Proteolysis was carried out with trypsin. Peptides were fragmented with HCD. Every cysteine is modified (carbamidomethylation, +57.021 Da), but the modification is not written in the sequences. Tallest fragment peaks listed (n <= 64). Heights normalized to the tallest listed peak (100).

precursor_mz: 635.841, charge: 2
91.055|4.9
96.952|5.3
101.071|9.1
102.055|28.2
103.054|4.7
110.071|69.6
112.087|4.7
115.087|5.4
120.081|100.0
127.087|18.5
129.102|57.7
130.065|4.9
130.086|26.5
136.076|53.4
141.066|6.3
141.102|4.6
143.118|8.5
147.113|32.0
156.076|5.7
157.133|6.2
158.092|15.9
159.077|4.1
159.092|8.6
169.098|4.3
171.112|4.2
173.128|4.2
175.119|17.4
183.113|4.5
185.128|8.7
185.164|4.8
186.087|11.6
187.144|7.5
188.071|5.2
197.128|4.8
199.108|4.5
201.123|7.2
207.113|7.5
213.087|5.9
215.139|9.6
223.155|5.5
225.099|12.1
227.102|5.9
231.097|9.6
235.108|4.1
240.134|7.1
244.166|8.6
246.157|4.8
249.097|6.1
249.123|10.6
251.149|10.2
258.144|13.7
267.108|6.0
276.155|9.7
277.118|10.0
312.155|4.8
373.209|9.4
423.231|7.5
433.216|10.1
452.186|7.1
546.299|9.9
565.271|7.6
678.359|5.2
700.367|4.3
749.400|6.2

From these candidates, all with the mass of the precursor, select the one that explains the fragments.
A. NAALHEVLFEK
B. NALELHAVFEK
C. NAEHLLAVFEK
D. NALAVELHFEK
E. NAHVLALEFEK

NAEHLLAVFEK (C).

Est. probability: 99%
Fragment assignments:
- 102.055: imm. E
- 110.071: imm. H
- 120.081: imm. F
- 129.102: y1-H2O
- 130.086: y1-NH3
- 147.113: y1
- 158.092: a2
- 186.087: b2
- 258.144: y2-H2O
- 276.155: y2
- 423.231: y3
- 452.186: b4
- 565.271: b5
- 678.359: b6
- 749.400: b7